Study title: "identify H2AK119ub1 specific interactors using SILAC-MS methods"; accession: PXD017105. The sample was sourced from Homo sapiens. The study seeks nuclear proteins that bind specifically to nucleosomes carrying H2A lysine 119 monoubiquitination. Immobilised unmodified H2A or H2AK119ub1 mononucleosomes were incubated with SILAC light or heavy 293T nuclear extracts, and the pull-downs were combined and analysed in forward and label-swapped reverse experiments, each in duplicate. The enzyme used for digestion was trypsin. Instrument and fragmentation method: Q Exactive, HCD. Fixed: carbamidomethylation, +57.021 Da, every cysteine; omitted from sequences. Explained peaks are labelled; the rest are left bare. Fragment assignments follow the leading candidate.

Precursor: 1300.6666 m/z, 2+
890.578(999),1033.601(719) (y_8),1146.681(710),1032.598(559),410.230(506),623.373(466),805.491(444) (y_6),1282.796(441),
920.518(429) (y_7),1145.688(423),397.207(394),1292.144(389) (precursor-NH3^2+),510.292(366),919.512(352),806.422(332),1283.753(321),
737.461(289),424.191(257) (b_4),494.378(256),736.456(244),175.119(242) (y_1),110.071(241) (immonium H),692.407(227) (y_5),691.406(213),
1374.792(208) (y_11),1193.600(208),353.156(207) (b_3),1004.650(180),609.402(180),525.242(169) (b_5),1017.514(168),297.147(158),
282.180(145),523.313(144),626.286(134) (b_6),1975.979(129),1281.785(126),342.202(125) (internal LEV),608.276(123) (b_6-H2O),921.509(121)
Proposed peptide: NTHATTHNAYDLEVIDIFKIER
Estimated confidence: 90%
Modifications: none; Cleavages seen: 10 of 21; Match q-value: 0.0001; Protein's organism: Homo sapiens; Precursor neutral mass: 2599.319 Da